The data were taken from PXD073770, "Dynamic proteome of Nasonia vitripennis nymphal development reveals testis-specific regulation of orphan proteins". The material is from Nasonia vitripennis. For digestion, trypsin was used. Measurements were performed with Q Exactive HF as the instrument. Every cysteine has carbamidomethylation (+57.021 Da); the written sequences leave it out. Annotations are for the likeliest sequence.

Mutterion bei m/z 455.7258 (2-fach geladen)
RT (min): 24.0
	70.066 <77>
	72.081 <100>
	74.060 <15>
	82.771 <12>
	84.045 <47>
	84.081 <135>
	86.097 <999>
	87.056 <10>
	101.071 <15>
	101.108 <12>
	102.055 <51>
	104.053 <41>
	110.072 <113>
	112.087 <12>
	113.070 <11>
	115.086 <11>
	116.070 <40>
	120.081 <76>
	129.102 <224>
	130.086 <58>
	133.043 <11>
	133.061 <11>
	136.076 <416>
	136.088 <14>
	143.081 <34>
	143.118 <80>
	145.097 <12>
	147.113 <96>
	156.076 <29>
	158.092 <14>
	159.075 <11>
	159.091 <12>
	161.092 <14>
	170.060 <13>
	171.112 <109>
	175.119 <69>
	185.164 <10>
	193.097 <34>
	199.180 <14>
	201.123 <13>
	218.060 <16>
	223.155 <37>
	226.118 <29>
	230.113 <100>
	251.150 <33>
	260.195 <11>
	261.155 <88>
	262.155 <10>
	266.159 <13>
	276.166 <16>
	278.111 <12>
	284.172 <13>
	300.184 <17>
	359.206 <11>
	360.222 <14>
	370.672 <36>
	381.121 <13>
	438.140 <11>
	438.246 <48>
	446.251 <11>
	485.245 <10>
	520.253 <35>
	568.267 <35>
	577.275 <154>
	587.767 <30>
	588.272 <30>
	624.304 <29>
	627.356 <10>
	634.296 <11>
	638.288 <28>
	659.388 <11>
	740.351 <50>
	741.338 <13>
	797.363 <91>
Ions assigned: 86.10 = imm L/I, 136.08 = imm Y, 129.10 = y1-H2O, 577.28 = y5, 84.08 = imm K-NH3, 171.11 = b2, 72.08 = imm V, 147.11 = y1, 797.36 = y7, 261.16 = y2, 143.12 = a2, 130.09 = y1-NH3, 370.67 = y6²⁺, 520.25 = y4, 218.06 = int GC, 360.22 = y3, 381.12 = int YGC, 101.11 = imm K, 278.11 = int GYG, 133.04 = imm C(cam), 438.14 = int GYGC, 87.06 = imm N
Interpretation: LGYGCVNK
Reliability: secure, 99%
Molecular formula: C39H63N11O12S
Mass error: -0.9 ppm
Share of listed intensity explained: 65%
Backbone bonds with an ion: 7 of 7
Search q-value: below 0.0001
Neutral mass: 909.437 Da